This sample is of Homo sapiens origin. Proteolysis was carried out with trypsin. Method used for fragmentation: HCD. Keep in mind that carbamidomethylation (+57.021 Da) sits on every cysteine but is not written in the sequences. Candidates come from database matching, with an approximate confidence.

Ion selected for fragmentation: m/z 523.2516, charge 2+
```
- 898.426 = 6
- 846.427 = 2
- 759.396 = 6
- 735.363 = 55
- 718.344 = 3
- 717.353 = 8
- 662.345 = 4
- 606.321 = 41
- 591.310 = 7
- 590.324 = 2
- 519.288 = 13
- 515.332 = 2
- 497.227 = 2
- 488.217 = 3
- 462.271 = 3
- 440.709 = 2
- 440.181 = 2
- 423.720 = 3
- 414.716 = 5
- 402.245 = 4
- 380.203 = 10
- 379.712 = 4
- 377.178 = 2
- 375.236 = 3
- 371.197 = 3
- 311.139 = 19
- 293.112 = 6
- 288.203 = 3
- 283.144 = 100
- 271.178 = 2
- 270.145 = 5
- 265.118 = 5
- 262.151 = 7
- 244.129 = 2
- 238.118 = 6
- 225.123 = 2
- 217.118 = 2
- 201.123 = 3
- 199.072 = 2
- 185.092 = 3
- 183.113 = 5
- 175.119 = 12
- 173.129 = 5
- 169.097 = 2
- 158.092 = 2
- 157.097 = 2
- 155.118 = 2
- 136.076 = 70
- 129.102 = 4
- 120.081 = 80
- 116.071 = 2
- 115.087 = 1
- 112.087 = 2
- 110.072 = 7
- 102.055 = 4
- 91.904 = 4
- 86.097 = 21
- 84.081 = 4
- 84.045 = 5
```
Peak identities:
y1: 175.119
y2: 288.203
y3: 375.236
y4: 462.271
y5: 519.288
y6: 606.321
y7: 735.363
y8: 898.426
b2: 311.139
b3: 440.181
y1-NH3: 158.092
y2-NH3: 271.178
y7-H2O: 717.353
y8-H2O 2+: 440.709
a2: 283.144
internal SL-CO: 173.129
internal SL-H2O: 183.113
internal SL: 201.123
internal YE-CO: 265.118
internal YE: 293.112
imm E-H2O: 84.045
imm L/I: 86.097
imm E: 102.055
imm R-NH3: 112.087
imm F: 120.081
imm Y: 136.076
Peptide: FYESGSSLR (99%)
Modified residues: none
Elemental formula: C46H68N12O16
Calculated monoisotopic mass: 1044.4876 Da
Matched intensity: 80%
Bonds covered: 8 of 8
Precursor neutral mass: 1044.489 Da
Order taken from the database: none